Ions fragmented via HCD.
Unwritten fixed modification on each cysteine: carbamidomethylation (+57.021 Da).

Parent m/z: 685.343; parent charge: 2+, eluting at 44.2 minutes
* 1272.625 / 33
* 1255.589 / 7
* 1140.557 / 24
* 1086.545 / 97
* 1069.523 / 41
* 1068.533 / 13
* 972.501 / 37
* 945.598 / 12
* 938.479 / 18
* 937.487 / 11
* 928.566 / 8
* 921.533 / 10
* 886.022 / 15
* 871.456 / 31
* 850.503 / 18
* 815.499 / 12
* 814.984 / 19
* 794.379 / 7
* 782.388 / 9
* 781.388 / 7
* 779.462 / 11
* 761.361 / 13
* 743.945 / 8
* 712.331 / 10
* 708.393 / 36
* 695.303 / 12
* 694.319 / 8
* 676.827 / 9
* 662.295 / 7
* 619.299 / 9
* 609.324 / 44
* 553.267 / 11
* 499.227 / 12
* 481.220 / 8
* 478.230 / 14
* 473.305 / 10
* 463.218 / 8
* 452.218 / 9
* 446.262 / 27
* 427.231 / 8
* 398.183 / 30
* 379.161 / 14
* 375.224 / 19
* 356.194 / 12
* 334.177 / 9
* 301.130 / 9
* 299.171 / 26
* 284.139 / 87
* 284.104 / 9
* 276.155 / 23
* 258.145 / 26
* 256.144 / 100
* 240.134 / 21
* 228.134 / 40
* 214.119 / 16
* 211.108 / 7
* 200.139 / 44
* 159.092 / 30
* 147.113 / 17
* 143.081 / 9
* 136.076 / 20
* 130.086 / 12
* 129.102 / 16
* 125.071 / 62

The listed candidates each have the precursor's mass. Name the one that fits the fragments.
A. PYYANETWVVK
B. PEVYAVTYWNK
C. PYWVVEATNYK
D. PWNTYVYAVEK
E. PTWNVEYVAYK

D

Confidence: 99%
Fragment assignments: 129.10 [y1-H2O], 130.09 [y1-NH3], 136.08 [imm. Y], 147.11 [y1], 159.09 [imm. W], 256.14 [a2], 258.15 [y2-H2O], 276.16 [y2], 284.14 [b2], 301.13 [internal WN], 334.18 [internal VYA], 375.22 [y3], 379.16 [internal NTY], 398.18 [b3], 427.23 [y7-H2O 2+], 446.26 [y4], 463.22 [internal YAVE], 478.23 [internal NTYV], 481.22 [b4-H2O], 499.23 [b4], 609.32 [y5], 662.30 [b5], 676.83 [p-NH3 2+], 708.39 [y6], 761.36 [b6], 871.46 [y7], 972.50 [y8], 1068.53 [y9-H2O], 1069.52 [y9-NH3], 1086.55 [y9], 1255.59 [y10-NH3], 1272.63 [y10]